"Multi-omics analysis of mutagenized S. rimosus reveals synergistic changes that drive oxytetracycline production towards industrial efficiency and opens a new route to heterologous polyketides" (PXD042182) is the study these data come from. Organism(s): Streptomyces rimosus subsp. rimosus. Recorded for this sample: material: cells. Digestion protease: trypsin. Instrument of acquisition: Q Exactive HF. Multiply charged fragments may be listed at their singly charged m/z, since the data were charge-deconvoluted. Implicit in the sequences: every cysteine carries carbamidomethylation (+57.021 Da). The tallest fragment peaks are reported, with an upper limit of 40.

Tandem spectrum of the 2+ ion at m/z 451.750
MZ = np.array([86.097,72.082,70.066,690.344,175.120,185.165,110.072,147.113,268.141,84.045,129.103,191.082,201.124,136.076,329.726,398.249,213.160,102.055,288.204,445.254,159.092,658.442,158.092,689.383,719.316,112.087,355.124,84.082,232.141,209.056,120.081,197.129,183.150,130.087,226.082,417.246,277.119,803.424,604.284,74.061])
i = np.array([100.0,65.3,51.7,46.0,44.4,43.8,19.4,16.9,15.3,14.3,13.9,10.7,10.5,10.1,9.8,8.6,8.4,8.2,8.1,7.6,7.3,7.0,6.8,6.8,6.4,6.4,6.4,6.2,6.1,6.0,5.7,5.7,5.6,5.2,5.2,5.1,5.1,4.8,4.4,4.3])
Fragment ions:
ion	m/z
y1+	175.120
y2+	288.204
y3+	417.246
y6+	690.344
y7+	803.424
b2+	213.160
y1-NH3+	158.092
a2+	185.165
internal LS	201.124
Imm-V	72.082
Imm-E-H2O	84.045
Imm-L/I	86.097
Imm-E	102.055
Imm-R-NH3	112.087
Top candidate: VLSADELR - very high
Chemical formula: C38H67N11O14 | Theoretical neutral mass: 901.4869 Da | Share of listed intensity explained: 59% | Backbone bonds with an ion: 5 of 7 | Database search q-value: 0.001 | Protein match: LL-diaminopimelate aminotransferase (dapL2, A0ABY3Z430) | Protein's organism: Streptomyces rimosus | Observed mass: 901.485 Da